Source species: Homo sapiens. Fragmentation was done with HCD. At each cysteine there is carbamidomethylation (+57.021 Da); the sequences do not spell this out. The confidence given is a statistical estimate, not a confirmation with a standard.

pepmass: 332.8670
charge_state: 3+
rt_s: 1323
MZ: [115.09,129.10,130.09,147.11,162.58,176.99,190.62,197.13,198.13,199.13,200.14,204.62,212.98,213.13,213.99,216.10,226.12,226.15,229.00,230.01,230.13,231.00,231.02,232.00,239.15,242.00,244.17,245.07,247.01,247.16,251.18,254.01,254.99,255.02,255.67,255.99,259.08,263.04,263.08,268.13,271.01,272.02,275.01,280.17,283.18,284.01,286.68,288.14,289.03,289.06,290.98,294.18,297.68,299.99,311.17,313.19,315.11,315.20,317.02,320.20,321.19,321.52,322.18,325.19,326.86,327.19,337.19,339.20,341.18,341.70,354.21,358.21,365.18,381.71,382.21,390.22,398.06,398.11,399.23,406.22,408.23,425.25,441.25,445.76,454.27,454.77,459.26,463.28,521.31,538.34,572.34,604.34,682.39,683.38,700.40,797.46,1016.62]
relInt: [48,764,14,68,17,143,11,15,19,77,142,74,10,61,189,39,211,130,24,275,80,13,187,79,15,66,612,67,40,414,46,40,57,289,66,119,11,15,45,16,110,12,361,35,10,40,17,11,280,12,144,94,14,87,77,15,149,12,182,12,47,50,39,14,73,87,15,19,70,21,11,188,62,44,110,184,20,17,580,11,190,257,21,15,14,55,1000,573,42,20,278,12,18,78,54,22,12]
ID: AKPQITNPK
How sure: 0.99
Other candidates: none
Elemental formula: C44H77N13O13; Calculated mass: 995.5764 Da; Error: +2.8 ppm; Protein's organism: Homo sapiens; Measured neutral mass: 995.579 Da; Stretches of unproven order: none
Annotation: 129.10 y1-H2O, 130.09 y1-NH3, 147.11 y1, 198.13 int(PQ-CO), 200.14 b2, 204.62 b4-NH3²⁺, 213.13 b4²⁺, 216.10 int(TN), 226.12 int(PQ), 226.15 y2-H2O, 230.13 y4²⁺, 244.17 y2, 280.17 b3-NH3, 286.68 y5²⁺, 320.20 b6²⁺, 326.86 p-H2O³⁺, 327.19 p-NH3³⁺, 339.20 int(PQI), 341.18 y3-NH3, 341.70 y6-H2O²⁺, 354.21 int(KPQ), 358.21 y3, 399.23 y7²⁺, 408.23 b4-NH3, 425.25 b4, 441.25 y4-H2O, 454.27 y8-H2O²⁺, 454.77 y8-NH3²⁺, 459.26 y4, 463.28 y8²⁺, 521.31 b5-NH3, 538.34 b5, 572.34 y5, 682.39 y6-H2O, 683.38 y6-NH3, 700.40 y6, 797.46 y7